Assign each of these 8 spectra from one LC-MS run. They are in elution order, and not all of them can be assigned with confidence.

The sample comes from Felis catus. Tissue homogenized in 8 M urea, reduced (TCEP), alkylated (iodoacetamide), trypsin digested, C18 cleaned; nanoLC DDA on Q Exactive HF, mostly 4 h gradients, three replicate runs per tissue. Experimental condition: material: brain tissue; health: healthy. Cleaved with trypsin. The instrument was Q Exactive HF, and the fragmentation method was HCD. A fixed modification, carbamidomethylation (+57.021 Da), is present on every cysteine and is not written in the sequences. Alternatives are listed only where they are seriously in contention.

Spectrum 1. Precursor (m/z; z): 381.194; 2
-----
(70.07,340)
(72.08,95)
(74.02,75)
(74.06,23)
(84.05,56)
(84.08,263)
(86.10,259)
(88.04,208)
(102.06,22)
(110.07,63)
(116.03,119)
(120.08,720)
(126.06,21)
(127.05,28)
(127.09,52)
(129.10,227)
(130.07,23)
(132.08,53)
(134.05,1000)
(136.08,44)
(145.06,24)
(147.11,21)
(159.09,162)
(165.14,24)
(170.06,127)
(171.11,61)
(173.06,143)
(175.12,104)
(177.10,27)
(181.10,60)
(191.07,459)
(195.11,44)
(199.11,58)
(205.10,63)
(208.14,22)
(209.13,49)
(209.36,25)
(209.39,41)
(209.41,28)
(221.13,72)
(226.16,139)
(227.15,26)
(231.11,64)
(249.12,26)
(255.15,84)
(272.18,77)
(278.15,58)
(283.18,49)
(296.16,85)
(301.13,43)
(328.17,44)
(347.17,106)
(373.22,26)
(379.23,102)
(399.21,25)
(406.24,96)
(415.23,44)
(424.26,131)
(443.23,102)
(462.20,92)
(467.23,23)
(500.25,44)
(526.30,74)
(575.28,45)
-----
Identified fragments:
mz,ion
134.05,y(1)
191.07,y(2)
226.16,b(2)
424.26,b(4)
116.03,y(1)-H2O
173.06,y(2)-H2O
208.14,b(2)-H2O
209.13,b(2)-NH3
406.24,b(4)-H2O
171.11,internal PT-CO
177.10,internal FG-CO
181.10,internal PT-H2O
195.11,internal PP
199.11,internal PT
205.10,internal FG
221.13,internal TF-CO
231.11,internal TF-H2O
249.12,internal TF
278.15,internal PPT-H2O
296.16,internal PPT
443.23,internal PPTF
500.25,internal PPTFG
70.07,imm P
74.06,imm T
84.08,imm K-NH3
88.04,imm D
120.08,imm F
Sequence: KPPTFGD [very likely, 95%]
Calculated monoisotopic mass: 760.3756 Da; Taxon: Felis catus; Precursor neutral mass: 760.373 Da; Cleavage: one end was not made by the enzyme; Stretches of unproven order: K1-P2, P3-T4

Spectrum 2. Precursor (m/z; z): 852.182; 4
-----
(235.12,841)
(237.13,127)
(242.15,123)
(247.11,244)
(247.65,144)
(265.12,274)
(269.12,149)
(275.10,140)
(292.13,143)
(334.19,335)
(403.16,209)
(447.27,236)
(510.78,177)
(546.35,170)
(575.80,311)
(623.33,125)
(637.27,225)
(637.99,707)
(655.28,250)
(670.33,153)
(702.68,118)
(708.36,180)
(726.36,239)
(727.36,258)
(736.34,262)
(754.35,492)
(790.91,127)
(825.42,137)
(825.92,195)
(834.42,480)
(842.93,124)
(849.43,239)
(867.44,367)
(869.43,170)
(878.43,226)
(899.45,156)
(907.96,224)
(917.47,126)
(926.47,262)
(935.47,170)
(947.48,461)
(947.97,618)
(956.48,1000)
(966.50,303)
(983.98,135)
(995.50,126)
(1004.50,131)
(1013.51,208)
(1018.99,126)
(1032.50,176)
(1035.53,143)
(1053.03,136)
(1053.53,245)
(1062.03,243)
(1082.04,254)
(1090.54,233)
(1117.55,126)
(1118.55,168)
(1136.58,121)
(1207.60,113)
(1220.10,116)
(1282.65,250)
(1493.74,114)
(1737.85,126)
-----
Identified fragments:
mz,ion
247.65,y(3)^2+
623.33,y(4)
575.80,y(8)^2+
790.91,y(12)^2+
834.42,y(13)^2+
907.96,y(14)^2+
956.48,y(15)^2+
637.99,y(15)^3+
1013.51,y(16)^2+
1062.03,y(17)^2+
708.36,y(17)^3+
1090.54,y(18)^2+
727.36,y(18)^3+
1220.10,y(21)^2+
917.47,y(24)^3+
655.28,b(5)
754.35,b(6)
867.44,b(7)
966.50,b(8)
1053.53,b(9)
1282.65,b(12)
1493.74,b(14)
869.43,b(16)^2+
825.42,y(13)-H2O^2+
825.92,y(13)-NH3^2+
899.45,y(14)-NH3^2+
947.48,y(15)-H2O^2+
947.97,y(15)-NH3^2+
1004.50,y(16)-H2O^2+
1053.03,y(17)-H2O^2+
1082.04,y(18)-NH3^2+
1117.55,y(19)-NH3^2+
275.10,b(2)-H2O
403.16,b(3)-H2O
637.27,b(5)-H2O
736.34,b(6)-H2O
849.43,b(7)-H2O
1035.53,b(9)-H2O
1136.58,b(10)-H2O
1207.60,b(11)-H2O
265.12,a(2)
726.36,a(6)
235.12,internal PH
237.13,internal HV
269.12,internal GPN
292.13,internal YQ
334.19,internal PHV
447.27,internal PHVI
Sequence: EYQPHVIVSTAGPNPFSTLTDRELEEYRR at M+1 [near certain, 99%]
Calculated monoisotopic mass: 3403.6797 Da; Taxon: Felis catus; Precursor neutral mass: 3404.699 Da (M+1 peak); Stretches of unproven order: E1-H5, T10-A11, T18-D21, R22-E25, Y27-R29

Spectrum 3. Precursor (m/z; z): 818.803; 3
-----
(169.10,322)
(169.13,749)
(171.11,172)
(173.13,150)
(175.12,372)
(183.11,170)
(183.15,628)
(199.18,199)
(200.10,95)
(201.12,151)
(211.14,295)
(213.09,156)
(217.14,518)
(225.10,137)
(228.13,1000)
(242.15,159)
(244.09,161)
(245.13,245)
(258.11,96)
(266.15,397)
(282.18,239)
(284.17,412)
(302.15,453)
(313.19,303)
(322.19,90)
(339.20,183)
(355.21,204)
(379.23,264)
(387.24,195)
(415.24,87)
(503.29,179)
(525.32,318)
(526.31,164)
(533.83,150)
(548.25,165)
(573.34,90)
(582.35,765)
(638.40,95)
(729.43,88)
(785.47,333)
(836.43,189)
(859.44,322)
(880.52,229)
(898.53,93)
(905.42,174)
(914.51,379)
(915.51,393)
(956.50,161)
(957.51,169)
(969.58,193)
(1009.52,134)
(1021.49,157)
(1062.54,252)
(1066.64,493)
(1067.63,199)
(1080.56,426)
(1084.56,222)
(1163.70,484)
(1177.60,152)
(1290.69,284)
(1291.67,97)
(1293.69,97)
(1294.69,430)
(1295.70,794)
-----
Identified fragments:
mz,ion
284.17,y(2)
355.21,y(3)
525.32,y(5)
638.40,y(6)
785.47,y(7)
898.53,y(8)
969.58,y(9)
1066.64,y(10)
533.83,y(10)^2+
1163.70,y(11)
582.35,y(11)^2+
245.13,b(2)
302.15,b(3)
415.24,b(4)
1009.52,b(9)
1080.56,b(10)
1177.60,b(11)
1290.69,b(12)
1067.63,y(20)-H2O^2+
1062.54,b(10)-H2O
217.14,a(2)
387.24,a(4)
242.15,internal GLA
266.15,internal PPA
282.18,internal APL
322.19,internal LAH
379.23,internal APLP
526.31,internal PPAIF
Sequence: LMGLIEQHSAPLPPAIFLGLAHK at M+1 [near certain, 99%]
Calculated monoisotopic mass: 2452.3665 Da; Taxon: Felis catus; Precursor neutral mass: 2453.387 Da (M+1 peak); Stretches of unproven order: L1-M2, I5-S9, G19-L20, H22-K23

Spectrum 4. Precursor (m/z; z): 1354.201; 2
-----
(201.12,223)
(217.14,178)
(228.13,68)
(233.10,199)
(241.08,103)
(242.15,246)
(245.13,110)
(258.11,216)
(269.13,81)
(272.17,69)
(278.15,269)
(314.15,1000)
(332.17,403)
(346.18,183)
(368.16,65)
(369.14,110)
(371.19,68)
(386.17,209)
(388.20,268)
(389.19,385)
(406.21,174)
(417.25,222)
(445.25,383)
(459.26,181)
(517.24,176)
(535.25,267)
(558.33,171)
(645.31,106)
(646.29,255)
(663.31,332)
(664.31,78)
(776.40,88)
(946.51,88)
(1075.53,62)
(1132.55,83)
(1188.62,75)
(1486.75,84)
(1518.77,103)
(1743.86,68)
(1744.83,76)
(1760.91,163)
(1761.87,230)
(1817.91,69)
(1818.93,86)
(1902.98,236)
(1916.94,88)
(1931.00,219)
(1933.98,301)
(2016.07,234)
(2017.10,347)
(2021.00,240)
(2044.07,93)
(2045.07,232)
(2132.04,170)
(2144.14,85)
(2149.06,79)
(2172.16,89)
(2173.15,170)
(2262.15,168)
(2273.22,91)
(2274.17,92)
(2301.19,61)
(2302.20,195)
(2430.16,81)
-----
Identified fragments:
mz,ion
278.15,y(2)
406.21,y(3)
535.25,y(4)
663.31,y(5)
776.40,y(6)
946.51,y(8)
1075.53,y(9)
1188.62,y(10)
1933.98,y(16)
2021.00,y(17)
2149.06,y(18)
2262.15,y(19)
201.12,b(2)
332.17,b(3)
445.25,b(4)
558.33,b(5)
1518.77,b(13)
1760.91,b(15)
1817.91,b(16)
1931.00,b(17)
2044.07,b(18)
2172.16,b(19)
2301.19,b(20)
388.20,y(3)-H2O
389.19,y(3)-NH3
517.24,y(4)-H2O
645.31,y(5)-H2O
646.29,y(5)-NH3
1818.93,y(15)-H2O
1916.94,y(16)-NH3
2132.04,y(18)-NH3
314.15,b(3)-H2O
1743.86,b(15)-NH3
417.25,a(4)
2016.07,a(18)
2144.14,a(19)
217.14,internal MI-CO
233.10,internal TM
242.15,internal LQ
245.13,internal MI
258.11,internal QE
346.18,internal TMI
368.16,internal QEQ-H2O
371.19,internal IQE
386.17,internal QEQ
459.26,internal TMIL
2045.07,b(18) isotope
2173.15,b(19) isotope
2302.20,b(20) isotope
Sequence: VTMILQSPSFREELEGLIQEQMK at M+1 [near certain, 99%]
Calculated monoisotopic mass: 2705.3768 Da; Taxon: Felis catus; Precursor neutral mass: 2706.387 Da (M+1 peak); Stretches of unproven order: V1-T2, P8-E13, M22-K23

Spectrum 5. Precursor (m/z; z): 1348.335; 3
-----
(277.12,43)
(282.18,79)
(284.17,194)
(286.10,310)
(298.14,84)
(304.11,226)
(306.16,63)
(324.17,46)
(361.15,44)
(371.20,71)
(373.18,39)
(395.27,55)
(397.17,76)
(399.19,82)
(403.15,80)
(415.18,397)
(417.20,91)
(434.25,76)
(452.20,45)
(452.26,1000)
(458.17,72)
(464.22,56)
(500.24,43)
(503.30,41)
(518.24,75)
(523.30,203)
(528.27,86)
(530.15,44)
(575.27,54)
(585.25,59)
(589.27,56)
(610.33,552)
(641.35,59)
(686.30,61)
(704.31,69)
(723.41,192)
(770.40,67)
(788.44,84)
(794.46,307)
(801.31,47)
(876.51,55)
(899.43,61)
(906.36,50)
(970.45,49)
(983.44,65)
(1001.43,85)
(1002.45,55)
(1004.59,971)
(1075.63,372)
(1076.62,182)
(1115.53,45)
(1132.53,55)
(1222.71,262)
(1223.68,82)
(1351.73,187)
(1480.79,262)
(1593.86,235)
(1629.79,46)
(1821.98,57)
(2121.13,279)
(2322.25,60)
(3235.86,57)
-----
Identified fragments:
mz,ion
284.17,y(2)
452.26,y(4)
523.30,y(5)
610.33,y(6)
723.41,y(7)
794.46,y(8)
1004.59,y(10)
1075.63,y(11)
1222.71,y(12)
1351.73,y(13)
1480.79,y(14)
1593.86,y(15)
1821.98,y(17)
2121.13,y(20)
304.11,b(3)
417.20,b(4)
518.24,b(5)
575.27,b(6)
704.31,b(7)
906.36,b(9)
1132.53,b(11)
434.25,y(4)-H2O
788.44,y(15)-H2O^2+
286.10,b(3)-H2O
399.19,b(4)-H2O
500.24,b(5)-H2O
686.30,b(7)-H2O
1001.43,b(10)-H2O
277.12,internal EF
282.18,internal API
306.16,internal PAH
361.15,internal CSL
395.27,internal PIAI
403.15,internal TGED
415.18,internal PTTD
528.27,internal PTTDL
641.35,internal PTTDLL
Sequence: TDSLTGEDSLIDCSLLSNPTTDLLEEFAPIAISAPAHK at M+1 [likely, 80%] / TDSLTGEDSLIDCSLLSN(+0.98)PTTDLLEEFAPIAISAPAHK [long shot, 20%]
The extra dalton could be deamidation or an isotope peak.
Taxon: Felis catus; Precursor neutral mass: 4041.983 Da (M+1 peak)

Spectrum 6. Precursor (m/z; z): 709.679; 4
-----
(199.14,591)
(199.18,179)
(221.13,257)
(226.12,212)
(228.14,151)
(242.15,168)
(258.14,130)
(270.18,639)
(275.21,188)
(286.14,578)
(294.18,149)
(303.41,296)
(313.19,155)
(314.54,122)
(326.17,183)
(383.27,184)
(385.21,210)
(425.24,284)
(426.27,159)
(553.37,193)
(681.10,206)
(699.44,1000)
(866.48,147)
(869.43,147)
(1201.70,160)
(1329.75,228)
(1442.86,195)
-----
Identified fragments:
mz,ion
275.21,y(2)
699.44,y(6)
1201.70,y(10)
1329.75,y(11)
199.14,b(2)
270.18,b(3)
383.27,b(4)
553.37,b(6)
242.15,internal IQ
286.14,internal AVD
385.21,internal VDGL
425.24,internal PVEV
Sequence: VVALIGIATAVDGLVIQFNQLPVEVKK at M+1 [very likely, 90%]
Calculated monoisotopic mass: 2833.6681 Da; Taxon: Felis catus; Precursor neutral mass: 2834.687 Da (M+1 peak); Stretches of unproven order: I5-G6, I7-I16, F18-L21, P22-V25

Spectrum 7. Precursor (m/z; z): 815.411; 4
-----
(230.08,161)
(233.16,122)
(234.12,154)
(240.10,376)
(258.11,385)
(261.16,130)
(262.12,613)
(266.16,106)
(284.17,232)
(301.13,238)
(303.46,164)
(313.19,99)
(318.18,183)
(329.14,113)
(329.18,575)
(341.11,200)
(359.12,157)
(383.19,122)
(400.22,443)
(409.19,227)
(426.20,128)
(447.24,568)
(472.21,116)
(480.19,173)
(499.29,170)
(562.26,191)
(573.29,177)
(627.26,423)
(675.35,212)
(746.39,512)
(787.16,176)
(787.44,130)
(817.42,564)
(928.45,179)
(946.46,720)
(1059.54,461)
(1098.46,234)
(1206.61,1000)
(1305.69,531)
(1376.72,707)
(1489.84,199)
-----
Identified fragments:
mz,ion
284.17,y(2)
447.24,y(3)
562.26,y(4)
675.35,y(5)
746.39,y(6)
817.42,y(7)
946.46,y(8)
1059.54,y(9)
1206.61,y(10)
1305.69,y(11)
1376.72,y(12)
480.19,b(4)
627.26,b(5)
1098.46,b(9)
266.16,y(2)-H2O
928.45,y(8)-H2O
230.08,internal ND
233.16,internal FL-CO
234.12,internal FN-CO
240.10,internal EQ-H2O
258.11,internal EQ
261.16,internal FL
262.12,internal FN
301.13,internal YH
313.19,internal QLA
318.18,internal AVF
329.14,internal NDV
329.18,internal SQL
359.12,internal END
400.22,internal SQLA
409.19,internal FNF
Sequence: SMFNFLENDVEQVSQLAVFIEAALDYHK at M+1 [very likely, 90%]
Calculated monoisotopic mass: 3256.5751 Da; Taxon: Felis catus; Precursor neutral mass: 3257.615 Da (M+1 peak); Stretches of unproven order: S1-N4, L6-D9, V10-L16, H27-K28

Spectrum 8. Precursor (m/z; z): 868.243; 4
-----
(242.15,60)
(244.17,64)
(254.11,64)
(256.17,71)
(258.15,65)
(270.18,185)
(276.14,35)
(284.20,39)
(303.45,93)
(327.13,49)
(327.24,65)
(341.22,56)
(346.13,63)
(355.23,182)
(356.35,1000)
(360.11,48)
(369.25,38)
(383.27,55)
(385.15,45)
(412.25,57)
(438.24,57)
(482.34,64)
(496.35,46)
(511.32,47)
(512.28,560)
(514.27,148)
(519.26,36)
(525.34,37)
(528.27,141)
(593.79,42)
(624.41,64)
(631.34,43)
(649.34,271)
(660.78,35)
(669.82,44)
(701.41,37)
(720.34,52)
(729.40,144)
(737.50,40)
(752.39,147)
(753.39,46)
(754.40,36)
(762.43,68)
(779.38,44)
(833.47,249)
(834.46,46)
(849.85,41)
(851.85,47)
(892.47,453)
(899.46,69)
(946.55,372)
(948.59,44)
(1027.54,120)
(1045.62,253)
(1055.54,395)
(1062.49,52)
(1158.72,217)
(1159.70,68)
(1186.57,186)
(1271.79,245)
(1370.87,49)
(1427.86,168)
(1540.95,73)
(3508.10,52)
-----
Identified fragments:
mz,ion
244.17,y(2)
512.28,y(5)
649.34,y(6)
762.43,y(7)
833.47,y(8)
946.55,y(9)
1045.62,y(10)
1158.72,y(11)
1271.79,y(12)
1370.87,y(13)
1427.86,y(14)
1540.95,y(15)
729.40,b(7)
892.47,b(8)
1055.54,b(9)
528.27,b(9)^2+
1186.57,b(10)
593.79,b(10)^2+
519.26,b(9)-H2O^2+
779.38,b(14)-NH3^2+
1027.54,a(9)
242.15,internal AAV
256.17,internal IAA
270.18,internal VLG
284.20,internal VIA
327.13,internal YY
341.22,internal AVLG
355.23,internal VIAA
369.25,internal VLGV
383.27,internal LGVI
Sequence: LGTRAMVYYMSTTVIAAVLGVILVLAIHPGNPK at M+1 [near certain, 99%]
Calculated monoisotopic mass: 3467.9401 Da; Taxon: Felis catus; Precursor neutral mass: 3468.943 Da (M+1 peak); Stretches of unproven order: L1-V7, S11-V18, P29-N31, P32-K33